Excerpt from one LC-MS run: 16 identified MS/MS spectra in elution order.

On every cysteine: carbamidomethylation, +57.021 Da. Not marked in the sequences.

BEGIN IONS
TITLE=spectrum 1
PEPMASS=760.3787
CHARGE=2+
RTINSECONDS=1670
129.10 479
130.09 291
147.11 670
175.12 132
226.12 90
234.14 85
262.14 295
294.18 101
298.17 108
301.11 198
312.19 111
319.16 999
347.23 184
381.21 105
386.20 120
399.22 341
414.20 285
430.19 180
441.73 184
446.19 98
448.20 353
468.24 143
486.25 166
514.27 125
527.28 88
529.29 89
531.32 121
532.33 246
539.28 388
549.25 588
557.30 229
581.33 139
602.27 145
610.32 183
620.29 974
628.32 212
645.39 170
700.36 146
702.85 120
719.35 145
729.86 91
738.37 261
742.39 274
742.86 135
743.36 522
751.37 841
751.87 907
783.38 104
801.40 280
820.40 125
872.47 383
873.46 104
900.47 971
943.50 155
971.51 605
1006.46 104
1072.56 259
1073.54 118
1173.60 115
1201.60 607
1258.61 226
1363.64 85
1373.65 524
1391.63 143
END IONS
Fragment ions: y1 at 147.11, y2 at 262.14, y3 at 319.16, y4 at 448.20, y5 at 549.25, y6 at 620.29, y7 at 719.35, y8 at 820.40, y13 at 1363.64, b5 at 514.27, b6 at 700.36, b7 at 801.40, b8 at 900.47, b9 at 971.51, b9 2+ at 486.25, b10 at 1072.56, b11 at 1201.60, b12 at 1258.61, b13 at 1373.65, y1-H2O at 129.10, y1-NH3 at 130.09, y4-H2O at 430.19, y6-H2O at 602.27, b7-H2O at 783.38, b8-H2O 2+ at 441.73, a8 at 872.47, a11 at 1173.60, precursor-H2O 2+ at 751.37, precursor-NH3 2+ at 751.87
Peptide: RAQGTWTVATEGDK (99%)

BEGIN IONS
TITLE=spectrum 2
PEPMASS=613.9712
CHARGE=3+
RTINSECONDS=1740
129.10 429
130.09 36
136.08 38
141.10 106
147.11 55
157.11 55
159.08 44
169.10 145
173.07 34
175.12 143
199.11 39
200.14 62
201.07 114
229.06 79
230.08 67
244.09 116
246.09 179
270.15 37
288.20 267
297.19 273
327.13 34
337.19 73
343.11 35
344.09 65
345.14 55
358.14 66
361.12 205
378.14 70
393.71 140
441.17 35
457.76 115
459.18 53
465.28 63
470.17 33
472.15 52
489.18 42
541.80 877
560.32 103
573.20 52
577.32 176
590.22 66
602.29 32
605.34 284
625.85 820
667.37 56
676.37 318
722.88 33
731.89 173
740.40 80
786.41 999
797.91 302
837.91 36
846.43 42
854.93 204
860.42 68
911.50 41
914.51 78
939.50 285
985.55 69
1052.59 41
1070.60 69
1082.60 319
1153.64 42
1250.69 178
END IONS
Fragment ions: y1 at 175.12, y2 at 288.20, y5 at 560.32, y7 at 786.41, y7 2+ at 393.71, y8 at 914.51, y8 2+ at 457.76, y9 at 985.55, y10 at 1082.60, y10 2+ at 541.80, y11 at 1153.64, y11 2+ at 577.32, y12 at 1250.69, y12 2+ at 625.85, y13 2+ at 676.37, y14 2+ at 740.40, y15 2+ at 797.91, y16 2+ at 854.93, b2 at 246.09, b3 at 361.12, b4 at 489.18, b5 at 590.22, y1-H2O at 157.11, y13-H2O 2+ at 667.37, y14-NH3 2+ at 731.89, y16-NH3 2+ at 846.43, b2-NH3 at 229.06, b3-H2O at 343.11, b3-NH3 at 344.09, b4-NH3 at 472.15, b5-NH3 at 573.20, int(PA-CO) at 141.10, int(PA) at 169.10, int(TP) at 199.11, int(AK) at 200.14, int(ND) at 230.08, int(DQ) at 244.09, int(TPA) at 270.15, int(PAK) at 297.19, int(DQT-H2O) at 327.13, int(PAPA) at 337.19, int(DQT) at 345.14, int(NDQ) at 358.14, int(NDQT) at 459.18, int(PAPAK) at 465.28
Peptide: MNDQTPAPAKPESQGLR (99%)
Protein match: NADH-quinone oxidoreductase subunit D (nuoD, A0ABX6EFX7)

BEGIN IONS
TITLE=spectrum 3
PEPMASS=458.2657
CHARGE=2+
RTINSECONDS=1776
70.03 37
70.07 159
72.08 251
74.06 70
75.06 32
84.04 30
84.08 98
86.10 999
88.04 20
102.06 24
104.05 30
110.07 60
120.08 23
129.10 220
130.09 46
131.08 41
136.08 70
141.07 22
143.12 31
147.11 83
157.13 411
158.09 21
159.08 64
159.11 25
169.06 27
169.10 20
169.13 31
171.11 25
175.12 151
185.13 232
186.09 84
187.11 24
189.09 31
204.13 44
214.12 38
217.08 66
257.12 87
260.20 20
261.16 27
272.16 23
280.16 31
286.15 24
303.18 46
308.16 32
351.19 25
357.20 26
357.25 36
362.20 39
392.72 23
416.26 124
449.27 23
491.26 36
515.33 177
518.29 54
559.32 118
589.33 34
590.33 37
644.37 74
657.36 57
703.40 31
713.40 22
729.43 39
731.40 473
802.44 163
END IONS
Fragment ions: y1 at 175.12, y2 at 303.18, y3 at 416.26, y4 at 515.33, y5 at 644.37, y6 at 731.40, y7 at 802.44, b2 at 185.13, b3 at 272.16, y1-NH3 at 158.09, y2-NH3 at 286.15, y6-H2O at 713.40, y6-H2O 2+ at 357.20, y7-H2O 2+ at 392.72, a2 at 157.13, int(AS-CO) at 131.08, int(AS-H2O) at 141.07, int(AS) at 159.08, int(SE-CO) at 189.09, int(SE) at 217.08, V immonium at 72.08, E-H2O immonium at 84.04, L/I immonium at 86.10, E immonium at 102.06
Peptide: LASEVIQR (99%)

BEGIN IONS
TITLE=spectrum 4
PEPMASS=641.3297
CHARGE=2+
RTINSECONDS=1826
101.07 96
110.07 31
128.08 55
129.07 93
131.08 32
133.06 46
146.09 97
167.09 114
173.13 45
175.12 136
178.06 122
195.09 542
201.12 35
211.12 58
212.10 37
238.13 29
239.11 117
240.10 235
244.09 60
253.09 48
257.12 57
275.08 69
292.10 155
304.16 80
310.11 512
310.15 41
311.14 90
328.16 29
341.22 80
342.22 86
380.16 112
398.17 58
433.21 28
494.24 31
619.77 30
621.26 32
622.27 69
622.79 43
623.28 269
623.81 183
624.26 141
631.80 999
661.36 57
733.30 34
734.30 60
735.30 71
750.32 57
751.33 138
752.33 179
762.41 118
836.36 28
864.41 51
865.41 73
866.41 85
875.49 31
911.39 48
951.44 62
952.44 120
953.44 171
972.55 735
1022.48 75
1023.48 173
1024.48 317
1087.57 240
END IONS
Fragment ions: y1 at 175.12, y6 at 661.36, y7 at 762.41, y8 at 875.49, y9 at 972.55, y10 at 1087.57, b2 at 195.09, b3 at 310.11, b3-H2O at 292.10, a2 at 167.09, Q immonium at 101.07, H immonium at 110.07
Peptide: GHDPITSGQLTR (99%)

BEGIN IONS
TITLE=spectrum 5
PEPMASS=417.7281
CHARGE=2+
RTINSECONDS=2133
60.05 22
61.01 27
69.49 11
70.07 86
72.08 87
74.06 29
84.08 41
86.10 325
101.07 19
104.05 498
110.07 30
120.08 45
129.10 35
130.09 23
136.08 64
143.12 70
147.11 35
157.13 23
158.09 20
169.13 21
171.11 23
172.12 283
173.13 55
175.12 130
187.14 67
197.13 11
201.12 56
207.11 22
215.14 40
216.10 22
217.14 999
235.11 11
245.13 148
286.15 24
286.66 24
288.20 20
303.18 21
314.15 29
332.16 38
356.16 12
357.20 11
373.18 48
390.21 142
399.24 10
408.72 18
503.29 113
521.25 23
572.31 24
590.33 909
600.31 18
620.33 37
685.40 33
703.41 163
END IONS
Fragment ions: y1 at 175.12, y2 at 303.18, y3 at 390.21, y4 at 503.29, y5 at 590.33, y6 at 703.41, b2 at 245.13, b3 at 332.16, y1-NH3 at 158.09, y2-NH3 at 286.15, y3-NH3 at 373.18, y5-H2O at 572.31, y5-H2O 2+ at 286.66, y6-H2O at 685.40, b3-H2O at 314.15, a2 at 217.14, precursor-H2O 2+ at 408.72, int(LS-CO) at 173.13, int(LS) at 201.12, int(SQ) at 216.10, S immonium at 60.05, L/I immonium at 86.10, Q immonium at 101.07, M immonium at 104.05
Peptide: MLSISQR (99%)
Protein match: Phosphoenolpyruvate carboxylase (ppc, A0A3G8M6Q0)

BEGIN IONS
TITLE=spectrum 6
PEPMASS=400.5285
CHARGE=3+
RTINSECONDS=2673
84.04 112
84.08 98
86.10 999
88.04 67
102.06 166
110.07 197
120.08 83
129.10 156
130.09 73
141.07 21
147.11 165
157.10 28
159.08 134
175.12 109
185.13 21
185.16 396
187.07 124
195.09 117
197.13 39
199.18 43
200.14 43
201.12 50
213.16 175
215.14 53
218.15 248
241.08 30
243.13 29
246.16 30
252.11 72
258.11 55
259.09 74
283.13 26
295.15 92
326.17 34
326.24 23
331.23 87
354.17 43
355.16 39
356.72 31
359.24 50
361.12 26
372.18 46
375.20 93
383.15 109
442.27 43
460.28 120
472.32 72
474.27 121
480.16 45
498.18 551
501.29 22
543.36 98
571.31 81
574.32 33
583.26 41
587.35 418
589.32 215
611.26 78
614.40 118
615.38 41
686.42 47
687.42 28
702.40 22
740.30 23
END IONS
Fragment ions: y1 at 147.11, y2 at 218.15, y3 at 331.23, y4 at 460.28, y5 at 589.32, y6 at 702.40, b2 at 195.09, b3 at 252.11, b4 at 383.15, b5 at 498.18, b6 at 611.26, b7 at 740.30, y1-H2O at 129.10, y1-NH3 at 130.09, y2-H2O at 200.14, y2-NH3 at 201.12, y4-H2O at 442.27, y5-H2O at 571.31, b5-H2O at 480.16, a4 at 355.16, a6 at 583.26, int(IA) at 185.13, int(IE-CO) at 215.14, int(EE-H2O) at 241.08, int(IE) at 243.13, int(EE) at 259.09, int(IEE-H2O) at 354.17, int(GGMD) at 361.12, int(IEE) at 372.18, E-H2O immonium at 84.04, K-NH3 immonium at 84.08, L/I immonium at 86.10, D immonium at 88.04, E immonium at 102.06, H immonium at 110.07
Peptide: HGGMDIEEIAK (99%)
Protein match: Succinate--CoA ligase [ADP-forming] subunit beta (sucC, A0ABX6EIR5)
Probable co-eluting peptide: LVLVAER, charge 2, m/z 400.25; its peaks: y1 at 175.12, b2 at 213.16, b3 at 326.24, y3 at 375.20, y4 at 474.27, y5 at 587.35, y6 at 686.42

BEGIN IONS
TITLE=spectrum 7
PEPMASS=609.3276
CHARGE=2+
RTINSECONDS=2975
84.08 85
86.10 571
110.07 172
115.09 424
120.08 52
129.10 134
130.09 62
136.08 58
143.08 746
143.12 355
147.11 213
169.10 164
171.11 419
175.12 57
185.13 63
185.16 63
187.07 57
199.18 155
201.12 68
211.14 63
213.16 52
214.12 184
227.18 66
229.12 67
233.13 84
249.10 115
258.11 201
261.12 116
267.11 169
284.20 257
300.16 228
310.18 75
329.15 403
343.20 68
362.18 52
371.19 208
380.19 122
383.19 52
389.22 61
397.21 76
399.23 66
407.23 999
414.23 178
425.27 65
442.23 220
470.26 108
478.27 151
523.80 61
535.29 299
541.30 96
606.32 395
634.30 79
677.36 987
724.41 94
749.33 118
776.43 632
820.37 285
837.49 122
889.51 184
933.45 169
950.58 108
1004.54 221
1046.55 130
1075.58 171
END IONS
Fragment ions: y1 at 147.11, y2 at 310.18, y3 at 407.23, y4 at 478.27, y5 at 535.29, y6 at 606.32, y7 at 677.36, y8 at 776.43, y9 at 889.51, y10 at 1004.54, y11 at 1075.58, b2 at 143.08, b3 at 214.12, b4 at 329.15, b5 at 442.23, b6 at 541.30, y1-H2O at 129.10, y1-NH3 at 130.09, y3-H2O at 389.22, a2 at 115.09, a5 at 414.23, int(VA-CO) at 143.12, int(AP) at 169.10, int(VA) at 171.11, int(LV-CO) at 185.16, int(AD) at 187.07, int(DL-CO) at 201.12, int(LV) at 213.16, int(DL) at 229.12, int(PY-CO) at 233.13, int(AAD) at 258.11, int(PY) at 261.12, int(LVA) at 284.20, int(ADL) at 300.16, int(AADL) at 371.19, int(ADLV) at 399.23, K-NH3 immonium at 84.08, L/I immonium at 86.10, Y immonium at 136.08
Peptide: AAADLVAAGAPYK (99%)

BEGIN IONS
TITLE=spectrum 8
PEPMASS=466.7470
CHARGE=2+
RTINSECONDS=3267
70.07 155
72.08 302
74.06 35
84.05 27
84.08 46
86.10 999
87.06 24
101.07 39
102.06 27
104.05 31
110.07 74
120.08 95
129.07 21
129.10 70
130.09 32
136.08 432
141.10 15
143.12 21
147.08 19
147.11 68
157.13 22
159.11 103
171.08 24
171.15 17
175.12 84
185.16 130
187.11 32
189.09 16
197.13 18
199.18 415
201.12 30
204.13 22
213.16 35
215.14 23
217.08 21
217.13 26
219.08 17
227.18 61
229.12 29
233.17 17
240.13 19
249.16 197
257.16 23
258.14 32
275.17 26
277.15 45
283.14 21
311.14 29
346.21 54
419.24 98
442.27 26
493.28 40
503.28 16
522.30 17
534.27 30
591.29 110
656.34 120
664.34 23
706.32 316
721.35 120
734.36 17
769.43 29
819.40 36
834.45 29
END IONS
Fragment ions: y1 at 175.12, y3 at 419.24, y4 at 534.27, y5 at 591.29, y6 at 706.32, y7 at 819.40, b2 at 227.18, a2 at 199.18, int(ID-CO) at 201.12, int(ID) at 229.12, L/I immonium at 86.10, M immonium at 104.05
Peptide: LIDGDMLR (95%)
Protein match: Phosphoglucosamine mutase (glmM, A0ABX6EL20)
Probable co-eluting peptide: YLYFAQK, charge 2, m/z 466.75; its peaks: y1 at 147.11, y2 at 275.17, b2 at 277.15, y3 at 346.21, y4 at 493.28, y5 at 656.34, y6 at 769.43

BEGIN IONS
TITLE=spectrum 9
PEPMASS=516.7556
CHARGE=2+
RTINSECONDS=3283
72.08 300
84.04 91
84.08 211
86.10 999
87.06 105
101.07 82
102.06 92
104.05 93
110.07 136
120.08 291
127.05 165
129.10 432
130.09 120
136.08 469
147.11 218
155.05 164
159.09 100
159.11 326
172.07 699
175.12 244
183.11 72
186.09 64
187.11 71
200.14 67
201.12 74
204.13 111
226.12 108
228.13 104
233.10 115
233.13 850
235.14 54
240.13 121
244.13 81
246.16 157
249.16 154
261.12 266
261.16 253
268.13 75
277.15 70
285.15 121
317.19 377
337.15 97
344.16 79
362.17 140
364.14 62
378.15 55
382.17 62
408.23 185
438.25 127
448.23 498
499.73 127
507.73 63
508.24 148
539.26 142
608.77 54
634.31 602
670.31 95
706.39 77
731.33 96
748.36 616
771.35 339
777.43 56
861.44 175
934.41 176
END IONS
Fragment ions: y1 at 175.12, y2 at 246.16, y3 at 317.19, y4 at 448.23, y5 at 634.31, y6 at 748.36, y7 at 861.44, b2 at 172.07, b3 at 285.15, y6-NH3 at 731.33, b2-NH3 at 155.05, b3-NH3 at 268.13, b4-NH3 at 382.17, precursor-NH3 2+ at 508.24, int(NL-CO) at 200.14, int(NL) at 228.13, L/I immonium at 86.10, N immonium at 87.06, M immonium at 104.05, W immonium at 159.09
Peptide: GNLNWMAAR (99%)

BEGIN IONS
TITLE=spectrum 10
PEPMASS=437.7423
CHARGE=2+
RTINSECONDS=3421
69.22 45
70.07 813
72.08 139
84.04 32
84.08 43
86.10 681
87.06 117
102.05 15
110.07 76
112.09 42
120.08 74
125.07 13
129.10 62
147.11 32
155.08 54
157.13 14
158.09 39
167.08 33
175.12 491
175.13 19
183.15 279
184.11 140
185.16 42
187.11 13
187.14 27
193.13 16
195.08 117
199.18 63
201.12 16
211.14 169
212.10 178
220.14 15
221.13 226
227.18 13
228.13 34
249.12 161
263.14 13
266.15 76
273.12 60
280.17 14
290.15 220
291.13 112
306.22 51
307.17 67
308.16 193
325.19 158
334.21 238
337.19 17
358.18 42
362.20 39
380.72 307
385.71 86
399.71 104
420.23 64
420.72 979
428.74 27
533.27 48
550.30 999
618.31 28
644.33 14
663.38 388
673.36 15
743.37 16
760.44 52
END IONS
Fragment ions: y1 at 175.12, y2 at 290.15, y4 at 550.30, y5 at 663.38, y6 at 760.44, y6 2+ at 380.72, b2 at 212.10, b3 at 325.19, y1-NH3 at 158.09, y2-NH3 at 273.12, y4-NH3 at 533.27, b2-NH3 at 195.08, b3-H2O at 307.17, b3-NH3 at 308.16, a1 at 87.06, a2 at 184.11, precursor-H2O 2+ at 428.74, int(PL-CO) at 183.15, int(LL-CO) at 199.18, int(PL) at 211.14, int(LL) at 227.18, P immonium at 70.07, L/I immonium at 86.10, R-NH3 immonium at 112.09, F immonium at 120.08
Peptide: NPLLFDR (95%)

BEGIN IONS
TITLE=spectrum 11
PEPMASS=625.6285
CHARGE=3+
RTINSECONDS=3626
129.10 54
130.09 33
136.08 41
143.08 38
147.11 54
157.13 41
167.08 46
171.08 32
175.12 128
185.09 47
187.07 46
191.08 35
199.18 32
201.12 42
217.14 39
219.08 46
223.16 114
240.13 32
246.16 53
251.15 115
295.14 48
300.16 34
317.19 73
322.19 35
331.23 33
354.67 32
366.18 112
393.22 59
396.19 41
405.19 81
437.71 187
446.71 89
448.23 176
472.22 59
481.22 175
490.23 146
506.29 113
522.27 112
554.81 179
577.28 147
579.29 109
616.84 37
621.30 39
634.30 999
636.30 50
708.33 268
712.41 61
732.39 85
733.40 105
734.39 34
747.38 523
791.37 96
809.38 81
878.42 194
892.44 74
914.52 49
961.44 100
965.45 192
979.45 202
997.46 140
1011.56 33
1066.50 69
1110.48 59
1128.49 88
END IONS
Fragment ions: y1 at 175.12, y2 at 246.16, y3 at 317.19, y4 at 448.23, y5 at 577.28, y6 at 634.30, y7 at 747.38, y8 at 878.42, y9 at 965.45, y10 at 1066.50, b2 at 251.15, b3 at 322.19, b4 at 393.22, b5 at 522.27, b6 at 579.29, b7 at 708.33, b7 2+ at 354.67, b8 at 809.38, b8 2+ at 405.19, b10 at 997.46, b11 at 1128.49, b12 2+ at 621.30, b8-H2O at 791.37, b8-H2O 2+ at 396.19, b9-H2O 2+ at 446.71, b10-H2O at 979.45, b10-H2O 2+ at 490.23, b11-H2O at 1110.48, a2 at 223.16, int(AA) at 143.08, int(EG) at 187.07, int(SM-CO) at 191.08, int(SM) at 219.08
Peptide: HIAAEGETTSMLGEMAAR (99%)
Protein match: Beta-ketoacyl-[acyl-carrier-protein] synthase III (fabH, A0ABX6EL59)

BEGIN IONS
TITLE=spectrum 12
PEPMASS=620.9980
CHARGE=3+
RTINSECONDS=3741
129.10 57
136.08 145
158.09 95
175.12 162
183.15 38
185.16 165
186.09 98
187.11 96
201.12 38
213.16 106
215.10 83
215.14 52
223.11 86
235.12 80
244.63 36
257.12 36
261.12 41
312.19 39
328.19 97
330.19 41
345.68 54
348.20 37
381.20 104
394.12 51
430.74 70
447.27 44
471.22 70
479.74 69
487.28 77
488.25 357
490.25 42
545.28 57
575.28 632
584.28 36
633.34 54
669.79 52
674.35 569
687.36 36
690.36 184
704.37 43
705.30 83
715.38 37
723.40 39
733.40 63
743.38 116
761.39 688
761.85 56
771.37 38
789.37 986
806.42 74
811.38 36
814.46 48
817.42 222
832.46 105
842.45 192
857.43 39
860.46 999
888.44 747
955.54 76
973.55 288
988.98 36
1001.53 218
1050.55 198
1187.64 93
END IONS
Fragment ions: y1 at 175.12, y4 at 488.25, y4 2+ at 244.63, y5 at 575.28, y6 at 674.35, y7 at 789.37, y8 at 888.44, y9 at 1001.53, b2 at 235.12, b3 at 348.20, b4 at 447.27, b6 at 633.34, b7 at 690.36, b7 2+ at 345.68, b8 at 761.39, b8 2+ at 381.20, b9 at 860.46, b9 2+ at 430.74, b10 at 973.55, b10 2+ at 487.28, b12 at 1187.64, y1-NH3 at 158.09, y4-NH3 at 471.22, y7-H2O at 771.37, b3-H2O at 330.19, b8-H2O at 743.38, b9-H2O at 842.45, b10-H2O at 955.54, a8 at 733.40, int(IV-CO) at 185.16, int(VS) at 187.11, int(IV) at 213.16, int(VD) at 215.10, int(IVD) at 328.19
Peptide: HPIVGEGAVIVDVSPSER (99%)
Protein match: Aspartyl/glutamyl-tRNA(Asn/Gln) amidotransferase subunit B (gatB, A0ABX6EMG2)

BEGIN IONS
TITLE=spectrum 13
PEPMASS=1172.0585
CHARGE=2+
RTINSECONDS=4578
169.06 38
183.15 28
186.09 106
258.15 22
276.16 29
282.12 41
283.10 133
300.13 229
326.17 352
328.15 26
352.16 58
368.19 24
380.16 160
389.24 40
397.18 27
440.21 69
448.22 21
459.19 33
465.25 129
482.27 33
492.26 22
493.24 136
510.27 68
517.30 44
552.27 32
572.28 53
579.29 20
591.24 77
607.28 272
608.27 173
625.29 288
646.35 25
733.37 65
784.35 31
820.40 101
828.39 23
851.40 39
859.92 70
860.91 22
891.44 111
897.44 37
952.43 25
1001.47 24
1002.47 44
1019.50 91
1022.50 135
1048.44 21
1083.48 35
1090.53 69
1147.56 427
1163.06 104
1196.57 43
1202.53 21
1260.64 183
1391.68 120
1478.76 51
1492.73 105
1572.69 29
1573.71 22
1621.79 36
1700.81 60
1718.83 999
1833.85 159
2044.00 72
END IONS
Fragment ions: y2 at 276.16, y3 at 389.24, y4 at 517.30, y5 at 646.35, y6 at 733.37, y7 at 820.40, y8 at 891.44, y9 at 1019.50, y10 at 1090.53, y11 at 1147.56, y12 at 1260.64, y13 at 1391.68, y14 at 1492.73, y15 at 1621.79, y16 at 1718.83, y16 2+ at 859.92, y17 at 1833.85, y19 at 2044.00, y19 2+ at 1022.50, b2 at 186.09, b3 at 300.13, b4 at 397.18, b5 at 510.27, b6 at 625.29, b8 at 851.40, b9 at 952.43, b10 at 1083.48, b11 at 1196.57, y2-H2O at 258.15, y9-NH3 at 1002.47, y16-H2O at 1700.81, b2-NH3 at 169.06, b3-H2O at 282.12, b3-NH3 at 283.10, b4-NH3 at 380.16, b5-H2O at 492.26, b5-NH3 at 493.24, b6-H2O at 607.28, b6-NH3 at 608.27, a5 at 482.27, precursor-H2O 2+ at 1163.06, int(PLD) at 326.17, int(PET) at 328.15, int(NPLD) at 440.21, int(PETM) at 459.19, int(PLDPE) at 552.27, int(PETMI) at 572.28
Peptide: QGNPLDPETMIGAQASSEQLEK (99%)

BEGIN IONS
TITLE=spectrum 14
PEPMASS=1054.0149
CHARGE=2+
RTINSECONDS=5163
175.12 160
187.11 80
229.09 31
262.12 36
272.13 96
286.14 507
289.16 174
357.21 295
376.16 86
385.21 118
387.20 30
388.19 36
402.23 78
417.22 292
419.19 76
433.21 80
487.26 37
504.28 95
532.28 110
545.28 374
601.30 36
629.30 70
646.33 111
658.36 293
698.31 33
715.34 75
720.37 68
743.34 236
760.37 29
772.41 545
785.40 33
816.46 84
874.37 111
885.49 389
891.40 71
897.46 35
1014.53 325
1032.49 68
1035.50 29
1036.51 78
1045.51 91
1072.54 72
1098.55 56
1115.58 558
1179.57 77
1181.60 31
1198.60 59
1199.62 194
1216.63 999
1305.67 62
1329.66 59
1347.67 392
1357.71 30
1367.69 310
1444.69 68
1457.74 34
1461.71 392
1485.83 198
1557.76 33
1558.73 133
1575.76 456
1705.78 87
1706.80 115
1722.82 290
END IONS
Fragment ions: y1 at 175.12, y2 at 289.16, y3 at 417.22, y4 at 545.28, y5 at 658.36, y6 at 772.41, y7 at 885.49, y8 at 1014.53, y9 at 1115.58, y10 at 1216.63, y11 at 1347.67, y12 at 1461.71, y13 at 1575.76, y14 at 1722.82, b3 at 286.14, b4 at 385.21, b5 at 532.28, b6 at 646.33, b7 at 760.37, b8 at 891.40, y9-NH3 at 1098.55, y11-H2O at 1329.66, y12-NH3 at 1444.69, y13-NH3 at 1558.73, y14-NH3 at 1705.78, b6-NH3 at 629.30, b7-NH3 at 743.34, b8-NH3 at 874.37, a4 at 357.21, a5 at 504.28, precursor-NH3 2+ at 1045.51, int(NN) at 229.09, int(FN) at 262.12, int(GDV) at 272.13, int(FNN) at 376.16, int(GDVF) at 419.19, y14-NH3 iso1 at 1706.80
Peptide: LGDVFNNMTTELNLQQNR (99%)

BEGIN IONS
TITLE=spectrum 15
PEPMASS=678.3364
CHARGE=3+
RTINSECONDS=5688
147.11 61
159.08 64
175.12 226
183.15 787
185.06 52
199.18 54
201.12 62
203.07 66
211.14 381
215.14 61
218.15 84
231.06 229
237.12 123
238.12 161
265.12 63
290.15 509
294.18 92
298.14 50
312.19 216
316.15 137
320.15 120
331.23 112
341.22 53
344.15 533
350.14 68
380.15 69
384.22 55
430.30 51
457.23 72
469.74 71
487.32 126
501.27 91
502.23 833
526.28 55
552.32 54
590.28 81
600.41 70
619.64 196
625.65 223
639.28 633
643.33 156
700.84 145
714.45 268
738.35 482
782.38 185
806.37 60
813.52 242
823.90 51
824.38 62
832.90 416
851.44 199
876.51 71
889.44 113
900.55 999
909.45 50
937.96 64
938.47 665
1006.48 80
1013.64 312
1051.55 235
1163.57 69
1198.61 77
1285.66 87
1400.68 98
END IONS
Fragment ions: y1 at 175.12, y2 at 290.15, y4 at 502.23, y5 at 639.28, y5 2+ at 320.15, y6 at 738.35, y7 at 851.44, y8 at 938.47, y8 2+ at 469.74, y9 at 1051.55, y9 2+ at 526.28, y10 at 1198.61, y11 at 1285.66, y11 2+ at 643.33, y12 at 1400.68, y12 2+ at 700.84, y13 2+ at 782.38, y14 2+ at 832.90, y15 2+ at 889.44, y16 2+ at 937.96, y16 3+ at 625.65, b2 at 159.08, y14-H2O 2+ at 823.90, y14-NH3 2+ at 824.38, b3-H2O at 238.12, int(PL-CO) at 183.15, int(DS-H2O) at 185.06, int(LS) at 201.12, int(DS) at 203.07, int(PL) at 211.14, int(LT) at 215.14, int(TY-CO) at 237.12, int(TY) at 265.12, int(TPL-H2O) at 294.18, int(TPL) at 312.19, int(DSF) at 350.14, int(TYD) at 380.15, int(PLTYD) at 590.28
Peptide: GTPLTYDSFLSIVHPDDR (99%)
Probable co-eluting peptide: DDLLSVNLGVIAK, charge 2, m/z 678.89; its peaks: y1 at 147.11, y2 at 218.15, b2 at 231.06, y3 at 331.23, b3 at 344.15, y4 at 430.30, y5 at 487.32, y6 at 600.41, y7 at 714.45, y8 at 813.52, y9 at 900.55, y10 at 1013.64

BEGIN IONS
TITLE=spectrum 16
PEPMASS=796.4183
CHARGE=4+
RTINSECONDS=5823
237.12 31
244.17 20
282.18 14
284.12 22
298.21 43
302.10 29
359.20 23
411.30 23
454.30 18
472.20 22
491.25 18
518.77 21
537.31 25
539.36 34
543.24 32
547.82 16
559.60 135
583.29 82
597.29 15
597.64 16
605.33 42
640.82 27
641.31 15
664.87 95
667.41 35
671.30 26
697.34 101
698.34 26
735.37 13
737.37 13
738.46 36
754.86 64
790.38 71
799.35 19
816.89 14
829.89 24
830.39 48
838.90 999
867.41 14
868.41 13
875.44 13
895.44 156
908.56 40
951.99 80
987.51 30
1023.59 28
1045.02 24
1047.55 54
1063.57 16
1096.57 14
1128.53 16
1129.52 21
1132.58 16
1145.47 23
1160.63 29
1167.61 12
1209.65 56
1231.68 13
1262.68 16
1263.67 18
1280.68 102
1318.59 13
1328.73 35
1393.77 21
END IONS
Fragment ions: y3 at 359.20, y9 2+ at 518.77, y10 2+ at 583.29, y12 2+ at 697.34, y13 2+ at 754.86, y14 2+ at 790.38, y15 2+ at 838.90, y15 3+ at 559.60, y16 2+ at 895.44, y16 3+ at 597.29, y17 2+ at 951.99, y18 2+ at 987.51, y19 2+ at 1045.02, b3 at 298.21, b4 at 411.30, b5 at 539.36, b6 at 667.41, b7 at 738.46, b9 at 908.56, b10 at 1023.59, b12 at 1209.65, b13 at 1280.68, b14 at 1393.77, y15-H2O 2+ at 829.89, y15-NH3 2+ at 830.39, b13-H2O at 1262.68, b13-NH3 at 1263.67, int(LPA) at 282.18, int(PAD) at 284.12, int(DAD) at 302.10
Peptide: LALLQQAGLDADALLPADIDETPHRGESPR (99%)
Protein match: dTTP/UTP pyrophosphatase (maf, A0ABX6EGI0)

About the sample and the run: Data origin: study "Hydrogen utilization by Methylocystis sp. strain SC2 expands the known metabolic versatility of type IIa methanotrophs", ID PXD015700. organism=Methylocystis hydrogenophila. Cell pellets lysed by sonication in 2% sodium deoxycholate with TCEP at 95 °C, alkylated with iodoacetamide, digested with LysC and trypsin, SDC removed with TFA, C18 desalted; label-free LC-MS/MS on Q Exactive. Recorded for this sample: strain: SC2; material: cells. Proteolytic enzyme: trypsin. Which instrument? Q Exactive.